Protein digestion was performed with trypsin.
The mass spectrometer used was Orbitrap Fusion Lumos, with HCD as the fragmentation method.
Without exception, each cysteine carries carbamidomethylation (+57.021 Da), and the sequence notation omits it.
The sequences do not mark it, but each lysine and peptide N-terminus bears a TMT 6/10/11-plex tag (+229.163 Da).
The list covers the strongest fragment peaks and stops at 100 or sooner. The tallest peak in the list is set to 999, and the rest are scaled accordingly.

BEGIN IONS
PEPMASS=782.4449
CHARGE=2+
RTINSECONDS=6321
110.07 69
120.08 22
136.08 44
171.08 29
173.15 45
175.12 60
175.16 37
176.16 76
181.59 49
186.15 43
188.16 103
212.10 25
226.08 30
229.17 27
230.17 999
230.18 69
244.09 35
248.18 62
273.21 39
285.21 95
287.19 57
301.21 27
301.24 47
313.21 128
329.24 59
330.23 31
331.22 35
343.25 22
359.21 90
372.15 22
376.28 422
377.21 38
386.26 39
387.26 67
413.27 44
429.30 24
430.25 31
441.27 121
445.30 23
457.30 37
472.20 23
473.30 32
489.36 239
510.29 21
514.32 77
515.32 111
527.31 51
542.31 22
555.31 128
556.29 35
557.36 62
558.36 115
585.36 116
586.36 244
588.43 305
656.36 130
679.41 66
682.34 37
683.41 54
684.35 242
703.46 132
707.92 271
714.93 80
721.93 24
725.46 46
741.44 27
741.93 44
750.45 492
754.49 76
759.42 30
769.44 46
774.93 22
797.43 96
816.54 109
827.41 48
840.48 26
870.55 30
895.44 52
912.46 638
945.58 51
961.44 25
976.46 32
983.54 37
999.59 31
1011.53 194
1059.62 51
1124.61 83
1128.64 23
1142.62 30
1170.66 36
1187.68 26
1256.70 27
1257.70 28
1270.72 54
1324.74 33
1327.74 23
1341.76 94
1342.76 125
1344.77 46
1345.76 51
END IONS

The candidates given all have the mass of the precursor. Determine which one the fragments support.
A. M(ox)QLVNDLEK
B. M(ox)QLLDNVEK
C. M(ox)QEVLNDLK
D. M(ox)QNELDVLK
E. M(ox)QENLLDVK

(D)
b and y ions with a match: 4 for A, 4 for B, 5 for C, 10 for D and 6 for E.

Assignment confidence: secure, 99%
Annotated peaks: 230.17 -> intact tag; 376.28 -> y1; 377.21 -> b1; 441.27 -> b2-CH4SO; 489.36 -> y2; 555.31 -> b3-CH4SO; 588.43 -> y3; 684.35 -> b4-CH4SO; 703.46 -> y4; 750.45 -> prec-CH4SO++; 797.43 -> b5-CH4SO; 816.54 -> y5; 912.46 -> b6-CH4SO; 945.58 -> y6; 976.46 -> b6; 1011.53 -> b7-CH4SO; 1059.62 -> y7; 1124.61 -> b8-CH4SO; 1170.66 -> y8-NH3; 1187.68 -> y8